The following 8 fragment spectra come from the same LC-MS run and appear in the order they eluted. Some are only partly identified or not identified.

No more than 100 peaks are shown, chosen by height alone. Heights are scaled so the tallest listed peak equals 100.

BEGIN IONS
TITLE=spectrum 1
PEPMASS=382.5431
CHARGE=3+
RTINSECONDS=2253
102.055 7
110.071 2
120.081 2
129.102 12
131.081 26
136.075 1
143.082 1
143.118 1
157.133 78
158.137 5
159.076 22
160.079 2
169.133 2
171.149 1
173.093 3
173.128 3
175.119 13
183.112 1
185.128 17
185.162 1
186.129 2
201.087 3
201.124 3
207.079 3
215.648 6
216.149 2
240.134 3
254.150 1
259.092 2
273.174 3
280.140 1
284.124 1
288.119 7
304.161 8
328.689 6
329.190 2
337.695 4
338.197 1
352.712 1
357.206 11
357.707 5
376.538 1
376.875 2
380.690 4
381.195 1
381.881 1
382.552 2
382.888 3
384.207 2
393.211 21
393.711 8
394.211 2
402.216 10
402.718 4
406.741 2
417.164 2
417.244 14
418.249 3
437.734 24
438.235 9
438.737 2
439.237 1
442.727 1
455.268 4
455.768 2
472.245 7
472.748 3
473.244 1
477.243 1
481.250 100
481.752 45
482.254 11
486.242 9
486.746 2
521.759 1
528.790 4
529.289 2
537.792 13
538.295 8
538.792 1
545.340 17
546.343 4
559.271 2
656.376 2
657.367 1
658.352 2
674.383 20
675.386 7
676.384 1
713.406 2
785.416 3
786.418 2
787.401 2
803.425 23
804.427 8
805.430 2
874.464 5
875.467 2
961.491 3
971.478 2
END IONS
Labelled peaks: 102.06 (immonium E) | 131.08 (int SA-CO) | 157.13 (a2) | 158.14 (a2 isotope) | 159.08 (int SA) | 160.08 (int SA isotope) | 173.09 (int AE-CO) | 173.13 (int LS-CO) | 175.12 (y1) | 183.11 (int LS-H2O) | 185.13 (b2) | 186.13 (b2 isotope) | 201.09 (int AE) | 201.12 (int LS) | 254.15 (b3-H2O) | 259.09 (int EE) | 273.17 (y4++) | 288.12 (int SAE) | 304.16 (y2) | 328.69 (y5-H2O++) | 329.19 (y5-H2O++ isotope) | 337.70 (y5++) | 338.20 (y5++ isotope) | 376.54 (precursor-H2O+++) | 393.21 (y6-H2O++) | 393.71 (y6-H2O++ isotope) | 394.21 (y6-H2O++ 2nd isotope) | 402.22 (y6++) | 402.72 (y6++ isotope) | 417.16 (int SAEE) | 417.24 (y3) | 418.25 (y3 isotope) | 437.73 (y7++) | 438.24 (y7++ isotope) | 438.74 (y7++ 2nd isotope) | 439.24 (y7++ 3rd isotope) | 481.25 (y8++) | 481.75 (y8++ isotope) | 482.25 (y8++ 2nd isotope) | 528.79 (y9-H2O++) | 529.29 (y9-H2O++ isotope) | 537.79 (y9++) | 538.30 (y9++ isotope) | 538.79 (y9++ 2nd isotope) | 545.34 (y4) | 546.34 (y4 isotope) | 656.38 (y5-H2O) | 674.38 (y5) | 675.39 (y5 isotope) | 676.38 (y5 2nd isotope) | 785.42 (y6-H2O) | 786.42 (y6-H2O isotope) | 803.43 (y6) | 804.43 (y6 isotope) | 805.43 (y6 2nd isotope) | 874.46 (y7) | 875.47 (y7 isotope) | 961.49 (y8)
Top hit: ALSAEEKIER, near certain
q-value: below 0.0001

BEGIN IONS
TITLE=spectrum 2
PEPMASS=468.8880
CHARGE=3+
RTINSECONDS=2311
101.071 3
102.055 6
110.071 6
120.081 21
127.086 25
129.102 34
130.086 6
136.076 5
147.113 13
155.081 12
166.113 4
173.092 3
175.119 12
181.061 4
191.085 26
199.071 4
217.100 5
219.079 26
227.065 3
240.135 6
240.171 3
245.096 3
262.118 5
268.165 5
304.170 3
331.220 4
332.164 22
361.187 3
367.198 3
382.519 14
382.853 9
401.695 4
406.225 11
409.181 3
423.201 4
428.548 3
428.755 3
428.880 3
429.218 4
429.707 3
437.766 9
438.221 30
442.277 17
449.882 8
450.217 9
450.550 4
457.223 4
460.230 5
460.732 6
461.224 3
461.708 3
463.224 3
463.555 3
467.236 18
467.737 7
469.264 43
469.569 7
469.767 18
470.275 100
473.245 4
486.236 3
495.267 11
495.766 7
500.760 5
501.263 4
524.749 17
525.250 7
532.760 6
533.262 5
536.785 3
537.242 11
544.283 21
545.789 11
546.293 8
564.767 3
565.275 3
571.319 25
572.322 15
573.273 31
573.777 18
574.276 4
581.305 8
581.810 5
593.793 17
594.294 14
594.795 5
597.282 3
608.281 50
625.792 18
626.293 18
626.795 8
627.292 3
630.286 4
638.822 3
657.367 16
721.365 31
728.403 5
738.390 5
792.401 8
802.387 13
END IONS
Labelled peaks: 101.07 (immonium Q) | 102.06 (immonium E) | 127.09 (a2) | 155.08 (b2) | 166.11 (y2++) | 175.12 (y1) | 331.22 (y2) | 429.22 (y3-NH3) | 449.88 (y11+++) | 450.22 (y11+++ isotope) | 450.55 (y11+++ 2nd isotope) | 500.76 (y8-CH4SO++) | 501.26 (y8-CH4SO++ isotope) | 532.76 (y8++) | 533.26 (y8++ isotope) | 593.79 (y10-CH4SO++) | 594.29 (y10-CH4SO++ isotope) | 594.80 (y10-CH4SO++ 2nd isotope) | 597.28 (y9++) | 625.79 (y10++) | 626.29 (y10++ isotope) | 626.80 (y10++ 2nd isotope) | 627.29 (y10++ 3rd isotope)
Top hit: GPGETQLEM[Oxidation]DRR, very likely
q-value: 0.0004

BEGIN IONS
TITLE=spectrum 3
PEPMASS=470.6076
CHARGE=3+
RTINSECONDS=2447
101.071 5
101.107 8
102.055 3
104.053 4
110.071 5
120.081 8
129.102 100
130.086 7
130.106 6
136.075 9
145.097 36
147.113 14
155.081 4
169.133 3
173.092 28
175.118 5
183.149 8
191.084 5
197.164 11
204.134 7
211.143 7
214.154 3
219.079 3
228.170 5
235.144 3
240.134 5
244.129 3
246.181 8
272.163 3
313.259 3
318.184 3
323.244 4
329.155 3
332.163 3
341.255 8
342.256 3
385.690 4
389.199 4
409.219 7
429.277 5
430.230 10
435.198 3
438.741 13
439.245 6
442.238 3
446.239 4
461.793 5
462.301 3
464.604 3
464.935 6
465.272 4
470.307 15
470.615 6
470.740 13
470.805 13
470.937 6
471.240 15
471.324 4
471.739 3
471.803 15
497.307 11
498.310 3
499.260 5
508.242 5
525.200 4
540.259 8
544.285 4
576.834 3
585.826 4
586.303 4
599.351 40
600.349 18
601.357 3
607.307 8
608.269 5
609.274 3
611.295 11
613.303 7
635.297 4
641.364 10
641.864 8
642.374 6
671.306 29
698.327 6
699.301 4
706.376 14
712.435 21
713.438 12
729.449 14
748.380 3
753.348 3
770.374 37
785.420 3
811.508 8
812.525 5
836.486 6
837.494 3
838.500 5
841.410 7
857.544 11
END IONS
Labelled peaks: 101.11 (a1) | 102.06 (immonium E) | 129.10 (y1-H2O) | 130.09 (y1-NH3) | 130.11 (y1-H2O isotope) | 136.08 (immonium Y) | 147.11 (y1) | 204.13 (y2) | 446.24 (b4) | 464.60 (precursor-H2O+++) | 464.94 (precursor-NH3+++) | 465.27 (precursor-NH3+++ isotope) | 497.31 (y5) | 498.31 (y5 isotope) | 641.36 (y12++) | 641.86 (y12++ isotope) | 836.49 (y8) | 837.49 (y8 isotope)
Top hit: KPGYKPIEPPVGK, very likely
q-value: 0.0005
Probably mixed in: RGDIGNTSAMYAR [z=3] - 175.12 (y1) | 329.16 (b3) | 409.22 (y3) | 442.24 (b4) | 499.26 (b5) | 540.26 (y4) | 611.30 (y5) | 613.30 (b6) | 698.33 (y6)

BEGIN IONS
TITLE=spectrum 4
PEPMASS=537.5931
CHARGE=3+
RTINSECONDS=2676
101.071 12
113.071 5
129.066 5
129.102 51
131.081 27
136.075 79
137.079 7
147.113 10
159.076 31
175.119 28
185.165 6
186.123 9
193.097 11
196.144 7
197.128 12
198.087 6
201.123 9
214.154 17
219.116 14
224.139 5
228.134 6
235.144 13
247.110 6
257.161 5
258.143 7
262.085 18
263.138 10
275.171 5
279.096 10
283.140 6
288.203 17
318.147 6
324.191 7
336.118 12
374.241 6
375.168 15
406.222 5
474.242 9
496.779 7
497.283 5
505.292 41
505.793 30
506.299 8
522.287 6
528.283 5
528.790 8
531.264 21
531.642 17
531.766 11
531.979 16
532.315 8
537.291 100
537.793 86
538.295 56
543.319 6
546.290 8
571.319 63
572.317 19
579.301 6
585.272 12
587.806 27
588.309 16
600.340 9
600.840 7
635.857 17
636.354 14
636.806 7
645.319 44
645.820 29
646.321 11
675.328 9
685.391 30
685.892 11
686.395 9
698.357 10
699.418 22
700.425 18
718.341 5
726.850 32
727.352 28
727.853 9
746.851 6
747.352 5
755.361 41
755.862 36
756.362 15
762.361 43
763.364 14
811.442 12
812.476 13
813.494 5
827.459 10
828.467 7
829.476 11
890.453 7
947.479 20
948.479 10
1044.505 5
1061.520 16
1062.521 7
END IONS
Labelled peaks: 131.08 (a2) | 136.08 (immonium Y) | 137.08 (immonium Y isotope) | 159.08 (b2) | 175.12 (y1) | 186.12 (int GK) | 228.13 (int LN) | 279.10 (int YD) | 288.20 (y2) | 336.12 (int GYD) | 474.24 (y8++) | 531.26 (y9++) | 531.77 (y9++ isotope) | 546.29 (y4) | 587.81 (y10++) | 588.31 (y10++ isotope) | 636.81 (y11-NH3++) | 645.32 (y11++) | 645.82 (y11++ isotope) | 646.32 (y11++ 2nd isotope) | 675.33 (y5) | 718.34 (y12-NH3++) | 726.85 (y12++) | 727.35 (y12++ isotope) | 727.85 (y12++ 2nd isotope) | 746.85 (y13-NH3++) | 747.35 (y13-NH3++ isotope) | 755.36 (y13++) | 755.86 (y13++ isotope) | 756.36 (y13++ 2nd isotope) | 762.36 (y6) | 763.36 (y6 isotope) | 890.45 (y7) | 947.48 (y8) | 948.48 (y8 isotope) | 1061.52 (y9) | 1062.52 (y9 isotope)
Top hit: TGYDLNGKSEEEIR, near certain
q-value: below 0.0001

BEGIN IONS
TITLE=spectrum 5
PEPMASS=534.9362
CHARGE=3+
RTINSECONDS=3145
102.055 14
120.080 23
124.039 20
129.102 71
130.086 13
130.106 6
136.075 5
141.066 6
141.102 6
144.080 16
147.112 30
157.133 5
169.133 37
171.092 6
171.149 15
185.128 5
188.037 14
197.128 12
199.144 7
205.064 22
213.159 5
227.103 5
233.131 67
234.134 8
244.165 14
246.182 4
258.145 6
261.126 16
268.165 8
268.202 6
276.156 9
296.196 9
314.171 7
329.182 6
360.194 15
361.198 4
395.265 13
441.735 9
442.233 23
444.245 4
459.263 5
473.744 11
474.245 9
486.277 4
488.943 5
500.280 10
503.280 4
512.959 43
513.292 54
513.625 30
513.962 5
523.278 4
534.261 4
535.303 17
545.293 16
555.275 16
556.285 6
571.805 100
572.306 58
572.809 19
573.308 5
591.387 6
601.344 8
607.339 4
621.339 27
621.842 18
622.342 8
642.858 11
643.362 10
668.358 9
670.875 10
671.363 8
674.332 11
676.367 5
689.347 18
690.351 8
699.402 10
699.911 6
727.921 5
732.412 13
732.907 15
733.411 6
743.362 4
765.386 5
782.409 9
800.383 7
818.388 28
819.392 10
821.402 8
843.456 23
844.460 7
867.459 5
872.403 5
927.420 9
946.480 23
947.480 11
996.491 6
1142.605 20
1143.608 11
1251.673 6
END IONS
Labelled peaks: 102.06 (immonium E) | 120.08 (immonium F) | 129.10 (y1-H2O) | 130.09 (y1-NH3) | 130.11 (y1-H2O isotope) | 147.11 (y1) | 244.17 (y2) | 329.18 (b3) | 444.25 (y4) | 545.29 (y5) | 555.28 (b5) | 668.36 (b6) | 674.33 (y6) | 765.39 (b7-NH3) | 782.41 (b7) | 821.40 (y7)
Top hit: KAEPELNFETEAPK, very likely
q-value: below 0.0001
Protein's organism: Bacteroides intestinalis
Probably mixed in: M[Oxidation]IVVPVKEGENIEK [z=3] - 261.13 (b2) | 276.16 (y2) | 360.19 (b3) | 459.26 (b4) | 503.28 (y4) | 689.35 (y6) | 818.39 (y7) | 946.48 (y8) | 1142.61 (y10)

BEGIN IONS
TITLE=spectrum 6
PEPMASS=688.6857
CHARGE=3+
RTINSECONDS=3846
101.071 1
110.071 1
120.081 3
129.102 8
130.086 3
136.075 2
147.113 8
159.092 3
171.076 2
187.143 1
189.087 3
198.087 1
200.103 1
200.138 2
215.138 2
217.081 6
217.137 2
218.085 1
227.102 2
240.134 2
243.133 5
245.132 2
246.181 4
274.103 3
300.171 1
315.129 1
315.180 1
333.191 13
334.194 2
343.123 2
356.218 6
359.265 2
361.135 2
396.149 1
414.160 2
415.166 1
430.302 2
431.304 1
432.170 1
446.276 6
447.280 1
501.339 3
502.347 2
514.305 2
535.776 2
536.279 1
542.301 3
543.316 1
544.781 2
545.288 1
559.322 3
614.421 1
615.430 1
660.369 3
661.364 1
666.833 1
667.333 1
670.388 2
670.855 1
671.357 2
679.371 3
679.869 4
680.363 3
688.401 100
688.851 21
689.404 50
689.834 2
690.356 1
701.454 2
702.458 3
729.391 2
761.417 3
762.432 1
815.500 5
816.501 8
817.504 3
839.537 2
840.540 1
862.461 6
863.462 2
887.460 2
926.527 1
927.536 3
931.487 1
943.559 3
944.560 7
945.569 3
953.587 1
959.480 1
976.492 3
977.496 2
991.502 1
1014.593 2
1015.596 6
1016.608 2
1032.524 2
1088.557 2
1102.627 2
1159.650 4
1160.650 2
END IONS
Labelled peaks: 120.08 (immonium F) | 129.10 (y1-H2O) | 130.09 (y1-NH3) | 147.11 (y1) | 240.13 (b2-H2O) | 535.78 (y11-H2O++) | 536.28 (y11-H2O++ isotope) | 542.30 (y6-NH3) | 544.78 (y11++) | 545.29 (y11++ isotope) | 559.32 (y6) | 660.37 (y7) | 761.42 (y8) | 862.46 (b8) | 863.46 (b8 isotope) | 959.48 (b19++) | 976.49 (b9) | 977.50 (b9 isotope) | 991.50 (y10) | 1032.52 (precursor++) | 1088.56 (y11)
Top hit: EKIGVMFGNPETTTGGNALK, very likely
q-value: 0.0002
Probably mixed in: TDGSAQNSIAALVK [z=2] - 217.08 (b2) | 246.18 (y2) | 274.10 (b3) | 359.27 (y3) | 361.14 (b4) | 430.30 (y4) | 432.17 (b5) | 501.34 (y5) | 614.42 (y6) | 701.45 (y7) | 815.50 (y8) | 943.56 (y9) | 1014.59 (y10)

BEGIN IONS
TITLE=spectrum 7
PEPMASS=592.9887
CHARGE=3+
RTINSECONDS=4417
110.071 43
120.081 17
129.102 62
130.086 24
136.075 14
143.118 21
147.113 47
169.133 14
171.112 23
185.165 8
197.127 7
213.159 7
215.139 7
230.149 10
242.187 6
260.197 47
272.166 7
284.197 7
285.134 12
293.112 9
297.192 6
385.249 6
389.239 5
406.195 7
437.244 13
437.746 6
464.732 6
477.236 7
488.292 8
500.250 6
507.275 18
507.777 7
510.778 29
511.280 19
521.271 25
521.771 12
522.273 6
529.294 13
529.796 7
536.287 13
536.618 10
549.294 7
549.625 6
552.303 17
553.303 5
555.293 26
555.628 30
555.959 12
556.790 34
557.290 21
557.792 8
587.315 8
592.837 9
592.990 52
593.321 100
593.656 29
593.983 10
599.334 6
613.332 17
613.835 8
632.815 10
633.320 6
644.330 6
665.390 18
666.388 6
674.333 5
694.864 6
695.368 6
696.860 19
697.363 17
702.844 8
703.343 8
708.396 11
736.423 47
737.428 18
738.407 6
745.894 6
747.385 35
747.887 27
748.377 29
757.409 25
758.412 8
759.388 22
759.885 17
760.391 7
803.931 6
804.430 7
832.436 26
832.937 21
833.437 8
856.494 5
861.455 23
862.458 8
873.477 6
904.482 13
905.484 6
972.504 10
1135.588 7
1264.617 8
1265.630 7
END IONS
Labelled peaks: 110.07 (immonium H) | 120.08 (immonium F) | 129.10 (y1-H2O) | 130.09 (y1-NH3) | 136.08 (immonium Y) | 143.12 (a2) | 147.11 (y1) | 171.11 (b2) | 197.13 (int LT-H2O) | 215.14 (int LT) | 230.15 (int TK) | 242.19 (y2-H2O) | 260.20 (y2) | 284.20 (b3) | 285.13 (int FH) | 293.11 (int YE) | 385.25 (b4) | 389.24 (y3) | 406.20 (int IYE) | 437.24 (y7++) | 437.75 (y7++ isotope) | 477.24 (int AIYE) | 510.78 (y8++) | 511.28 (y8++ isotope) | 521.27 (b9++) | 521.77 (b9++ isotope) | 522.27 (b9++ 2nd isotope) | 536.29 (y13+++) | 536.62 (y13+++ isotope) | 552.30 (y4) | 553.30 (y4 isotope) | 555.29 (y14+++) | 555.63 (y14+++ isotope) | 555.96 (y14+++ 2nd isotope) | 556.79 (b10++) | 557.29 (b10++ isotope) | 557.79 (b10++ 2nd isotope) | 587.32 (precursor-NH3+++) | 592.99 (precursor+++) | 593.32 (precursor+++ isotope) | 593.66 (precursor+++ 2nd isotope) | 613.33 (b11++) | 613.84 (b11++ isotope) | 632.82 (y10++) | 633.32 (y10++ isotope) | 665.39 (y5) | 666.39 (y5 isotope) | 694.86 (b12++) | 695.37 (b12++ isotope) | 696.86 (y11++) | 697.36 (y11++ isotope) | 736.42 (y6) | 737.43 (y6 isotope) | 747.39 (y12++) | 747.89 (y12++ isotope) | 757.41 (b7) | 758.41 (b7 isotope) | 759.39 (b13++) | 759.89 (b13++ isotope) | 760.39 (b13++ 2nd isotope) | 803.93 (y13++) | 804.43 (y13++ isotope) | 832.44 (y14++) | 832.94 (y14++ isotope) | 833.44 (y14++ 2nd isotope) | 873.48 (y7) | 904.48 (b8) | 905.48 (b8 isotope) | 1135.59 (y9) | 1264.62 (y10) | 1265.63 (y10 isotope)
Top hit: LGLTKEDFHAIYELK, near certain
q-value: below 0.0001

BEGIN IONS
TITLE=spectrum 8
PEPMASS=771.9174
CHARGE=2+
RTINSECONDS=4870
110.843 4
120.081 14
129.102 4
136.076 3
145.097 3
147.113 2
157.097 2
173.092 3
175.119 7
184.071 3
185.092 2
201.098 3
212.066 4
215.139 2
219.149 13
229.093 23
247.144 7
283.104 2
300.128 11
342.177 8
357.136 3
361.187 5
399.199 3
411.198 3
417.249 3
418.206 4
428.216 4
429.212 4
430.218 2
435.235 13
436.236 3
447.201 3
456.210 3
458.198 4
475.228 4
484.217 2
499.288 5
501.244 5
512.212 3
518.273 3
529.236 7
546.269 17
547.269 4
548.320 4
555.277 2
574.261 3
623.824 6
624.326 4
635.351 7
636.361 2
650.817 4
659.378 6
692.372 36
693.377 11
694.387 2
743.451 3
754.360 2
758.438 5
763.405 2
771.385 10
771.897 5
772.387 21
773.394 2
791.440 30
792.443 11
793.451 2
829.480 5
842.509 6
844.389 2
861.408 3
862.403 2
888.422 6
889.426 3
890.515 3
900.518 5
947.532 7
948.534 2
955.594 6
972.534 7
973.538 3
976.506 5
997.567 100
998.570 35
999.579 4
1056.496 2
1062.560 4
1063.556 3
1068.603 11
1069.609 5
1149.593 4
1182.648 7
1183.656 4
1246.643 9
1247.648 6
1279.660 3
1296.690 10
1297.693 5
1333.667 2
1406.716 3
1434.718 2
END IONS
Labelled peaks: 120.08 (immonium F) | 175.12 (y1) | 219.15 (a2) | 247.14 (b2) | 300.13 (int NNA) | 361.19 (b3) | 399.20 (int VNNA) | 417.25 (y3) | 458.20 (b4-NH3) | 475.23 (b4) | 499.29 (y9++) | 518.27 (a5) | 529.24 (b5-NH3) | 546.27 (b5) | 547.27 (b5 isotope) | 659.38 (y5) | 758.44 (y6) | 763.41 (precursor-NH3++) | 829.48 (y7) | 900.52 (y8) | 997.57 (y9) | 998.57 (y9 isotope) | 999.58 (y9 2nd isotope) | 1068.60 (y10) | 1069.61 (y10 isotope) | 1182.65 (y11) | 1183.66 (y11 isotope) | 1279.66 (y12-NH3) | 1296.69 (y12) | 1297.69 (y12 isotope)
Top hit: FVNNAPAAVLELER, toss-up; alternatively FVNNAPAAVIELER, toss-up
The I/L forms fit the peaks equally well.
Probably mixed in: NNLSYTSVTSPSDGVVGSIPYR [z=3] - 229.09 (b2) | 342.18 (b3) | 429.21 (b4) | 435.24 (y3) | 548.32 (y4) | 635.35 (y5) | 692.37 (y6) | 791.44 (y7) | 890.52 (y8) | 947.53 (y9) | 1062.56 (y10) | 1149.59 (y11) | 1246.64 (y12) | 1333.67 (y13) | 1434.72 (y14)

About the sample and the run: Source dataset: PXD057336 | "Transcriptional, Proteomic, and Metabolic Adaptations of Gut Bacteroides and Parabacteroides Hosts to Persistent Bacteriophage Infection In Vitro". The study asks how gut Bacteroides and Parabacteroides hosts adapt to persistent phage infection (crAss-like and other phages), allowing phage and host to coexist. Four phage-host pairs were serially co-cultured with phage, or without phage as controls, for 5 days in FAB medium, with 4 biological replicates each. Cell pellets and culture supernatants were collected at mid-log phase on day 5 for proteomics. The proteins were cleaved with trypsin. Acquired on Orbitrap Exploris 480 with HCD.